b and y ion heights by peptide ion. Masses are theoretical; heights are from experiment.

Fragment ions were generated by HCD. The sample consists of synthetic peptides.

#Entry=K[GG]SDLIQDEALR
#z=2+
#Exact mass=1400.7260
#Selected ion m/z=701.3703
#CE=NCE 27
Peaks
MZ:175.119 | h:15 | id:y1; MZ:288.203 | h:6 | id:y2; MZ:330.177 | h:22 | id:b2; MZ:359.240 | h:14 | id:y3; MZ:445.204 | h:20 | id:b3;
MZ:488.283 | h:24 | id:y4; MZ:558.288 | h:29 | id:b4; MZ:603.310 | h:36 | id:y5; MZ:671.372 | h:38 | id:b5; MZ:731.368 | h:100 | id:y6;
MZ:799.431 | h:11 | id:b6; MZ:844.452 | h:75 | id:y7; MZ:914.458 | h:7 | id:b7; MZ:957.536 | h:35 | id:y8; MZ:1043.500 | h:6 | id:b8;
MZ:1072.563 | h:80 | id:y9; MZ:1114.537 | h:4 | id:b9; MZ:1159.595 | h:50 | id:y10; MZ:1227.622 | h:5 | id:b10

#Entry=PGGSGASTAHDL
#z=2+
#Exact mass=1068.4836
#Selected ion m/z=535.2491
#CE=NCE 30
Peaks
MZ:155.081 | h:40 | id:b2; MZ:212.103 | h:25 | id:b3; MZ:247.129 | h:9 | id:y2; MZ:299.135 | h:18 | id:b4; MZ:384.188 | h:40 | id:y3;
MZ:412.188 | h:47 | id:b10++; MZ:427.194 | h:17 | id:b6; MZ:455.225 | h:14 | id:y4; MZ:469.702 | h:100 | id:b11++; MZ:514.226 | h:7 | id:b7;
MZ:643.305 | h:28 | id:y6; MZ:686.310 | h:17 | id:b9; MZ:714.342 | h:11 | id:y7; MZ:771.363 | h:23 | id:y8; MZ:823.369 | h:7 | id:b10;
MZ:858.395 | h:18 | id:y9; MZ:915.417 | h:37 | id:y10; MZ:972.438 | h:95 | id:y11

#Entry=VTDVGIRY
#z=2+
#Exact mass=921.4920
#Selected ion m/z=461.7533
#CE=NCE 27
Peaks
MZ:201.123 | h:25 | id:b2; MZ:316.150 | h:16 | id:b3; MZ:338.182 | h:3 | id:y2; MZ:412.219 | h:2 | id:y7++; MZ:415.219 | h:1 | id:b4;
MZ:451.266 | h:3 | id:y3; MZ:508.288 | h:45 | id:y4; MZ:607.356 | h:33 | id:y5; MZ:722.383 | h:100 | id:y6; MZ:823.431 | h:53 | id:y7